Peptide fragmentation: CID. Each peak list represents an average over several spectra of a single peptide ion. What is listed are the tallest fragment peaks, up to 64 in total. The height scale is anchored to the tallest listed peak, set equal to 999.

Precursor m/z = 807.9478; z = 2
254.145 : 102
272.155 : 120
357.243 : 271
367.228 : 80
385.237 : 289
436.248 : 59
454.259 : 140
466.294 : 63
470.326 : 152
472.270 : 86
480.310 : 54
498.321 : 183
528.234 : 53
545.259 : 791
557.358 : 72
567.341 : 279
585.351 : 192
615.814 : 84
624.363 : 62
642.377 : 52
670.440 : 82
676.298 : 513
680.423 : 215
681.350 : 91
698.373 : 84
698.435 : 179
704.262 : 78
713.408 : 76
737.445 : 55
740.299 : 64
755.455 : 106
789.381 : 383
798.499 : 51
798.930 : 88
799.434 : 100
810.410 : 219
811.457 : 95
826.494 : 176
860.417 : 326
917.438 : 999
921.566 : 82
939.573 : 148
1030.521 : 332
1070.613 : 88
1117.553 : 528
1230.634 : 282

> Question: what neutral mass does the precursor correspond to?
M = (m/z − 1.00728) × 2 = 1613.881 Da.

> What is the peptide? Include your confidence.
LTGILSLGALMPGESR [0.99]

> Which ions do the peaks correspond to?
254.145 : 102 b3-18
272.155 : 120 b3
357.243 : 271 a4
367.228 : 80 b4-18
385.237 : 289 b4
436.248 : 59 ?
454.259 : 140 ?
466.294 : 63 ?
470.326 : 152 a5
472.270 : 86 ?
480.310 : 54 b5-18
498.321 : 183 b5
528.234 : 53 y5-17
545.259 : 791 y5
557.358 : 72 a6
567.341 : 279 b6-18
585.351 : 192 b6
615.814 : 84 y12^2
624.363 : 62 ?
642.377 : 52 ?
670.440 : 82 a7
676.298 : 513 y6
680.423 : 215 b7-18
681.350 : 91 ?
698.373 : 84 ?
698.435 : 179 b7
704.262 : 78 ?
713.408 : 76 ?
737.445 : 55 b8-18
740.299 : 64 ?
755.455 : 106 b8
789.381 : 383 y7
798.499 : 51 a9
798.930 : 88 p-18^2
799.434 : 100 p-18^2 M+1
810.410 : 219 ?
811.457 : 95 ?
826.494 : 176 b9
860.417 : 326 y8
917.438 : 999 y9
921.566 : 82 b10-18
939.573 : 148 b10
1030.521 : 332 y10
1070.613 : 88 b11
1117.553 : 528 y11
1230.634 : 282 y12

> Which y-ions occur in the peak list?
y5, y6, y7, y8, y9, y10, y11 and y12.

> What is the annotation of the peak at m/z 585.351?
For m/z 585.351, the assignment is b6: the first 6 residues (LTGILS), charge 1+.

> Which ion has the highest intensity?
What appears at m/z 917.438 is y9, namely the last 9 residues (GALMPGESR), charge 1+.